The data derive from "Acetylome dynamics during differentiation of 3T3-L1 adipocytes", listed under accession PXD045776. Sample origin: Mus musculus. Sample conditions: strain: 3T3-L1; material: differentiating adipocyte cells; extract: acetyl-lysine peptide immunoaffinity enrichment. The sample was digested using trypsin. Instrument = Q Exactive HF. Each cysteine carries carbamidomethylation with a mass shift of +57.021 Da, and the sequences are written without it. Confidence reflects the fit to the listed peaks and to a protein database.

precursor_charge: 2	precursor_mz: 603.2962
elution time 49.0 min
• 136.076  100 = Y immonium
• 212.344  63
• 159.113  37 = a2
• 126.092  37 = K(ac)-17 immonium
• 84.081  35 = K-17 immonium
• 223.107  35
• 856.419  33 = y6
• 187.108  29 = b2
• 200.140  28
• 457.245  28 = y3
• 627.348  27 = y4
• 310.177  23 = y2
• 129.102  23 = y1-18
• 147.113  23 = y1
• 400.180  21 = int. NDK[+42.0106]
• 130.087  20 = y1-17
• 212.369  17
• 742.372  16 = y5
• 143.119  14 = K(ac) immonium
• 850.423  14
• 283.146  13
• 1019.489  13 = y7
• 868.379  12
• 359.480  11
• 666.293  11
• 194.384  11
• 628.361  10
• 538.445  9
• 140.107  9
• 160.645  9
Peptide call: VSYNDK[+42.0106]FYK (prob. 99%)
Modified residues: acetylation on K6; Monoisotopic mass: 1204.5764 Da; Explained intensity: 66%; Bonds covered: 7 of 8; Protein: N-alpha-acetyltransferase 50 (Naa50, Q6PGB6); Measured neutral mass: 1204.578 Da